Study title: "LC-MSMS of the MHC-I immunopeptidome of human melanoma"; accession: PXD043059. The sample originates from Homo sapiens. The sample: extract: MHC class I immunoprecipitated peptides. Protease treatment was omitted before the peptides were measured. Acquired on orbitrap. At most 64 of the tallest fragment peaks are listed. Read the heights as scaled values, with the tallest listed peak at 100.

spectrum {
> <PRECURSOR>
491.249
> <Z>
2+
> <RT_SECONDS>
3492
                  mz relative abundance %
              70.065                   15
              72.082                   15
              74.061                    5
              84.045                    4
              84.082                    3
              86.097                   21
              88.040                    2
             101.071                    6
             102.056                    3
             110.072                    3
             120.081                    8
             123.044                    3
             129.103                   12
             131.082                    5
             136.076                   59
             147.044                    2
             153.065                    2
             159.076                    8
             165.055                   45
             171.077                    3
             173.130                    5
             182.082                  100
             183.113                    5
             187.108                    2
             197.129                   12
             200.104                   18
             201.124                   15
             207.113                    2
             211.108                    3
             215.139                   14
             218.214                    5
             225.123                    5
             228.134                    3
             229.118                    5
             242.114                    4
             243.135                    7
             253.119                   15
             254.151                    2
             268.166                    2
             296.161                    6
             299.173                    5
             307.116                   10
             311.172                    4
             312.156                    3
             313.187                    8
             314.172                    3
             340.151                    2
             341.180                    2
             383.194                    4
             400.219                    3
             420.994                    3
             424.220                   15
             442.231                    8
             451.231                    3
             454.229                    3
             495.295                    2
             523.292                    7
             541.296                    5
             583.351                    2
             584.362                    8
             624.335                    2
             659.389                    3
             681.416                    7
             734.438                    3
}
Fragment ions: y1 +Y (182.082), y2 +A (253.119), y3 +S (340.151), b2 +EI (243.135), b3 +A (314.172), b4 +Q (442.231), b5 +V (541.296), b2-H2O (225.123), b3-H2O (296.161), b4-H2O (424.220), b5-H2O (523.292), b6-H2O (624.335), a1 (102.056), a2 (215.139), internal SA-CO (131.082), internal SA (159.076), internal VT-CO (173.130), internal VT-H2O (183.113), internal AQ (200.104), internal VT (201.124), internal QV (228.134), internal AQV (299.173), internal IAQ (313.187), internal AQVT (400.219), V immonium (72.082), T immonium (74.061), E-H2O immonium (84.045), L/I immonium (86.097), Q immonium (101.071), Y immonium (136.076)
Suggested sequence: EIAQVTSAY
Certainty: secure, 99%
Molecular formula: C43H68N10O16; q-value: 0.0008; Protein: Intersectin-2 (ITSN2, Q9NZM3); Observed mass: 980.483 Da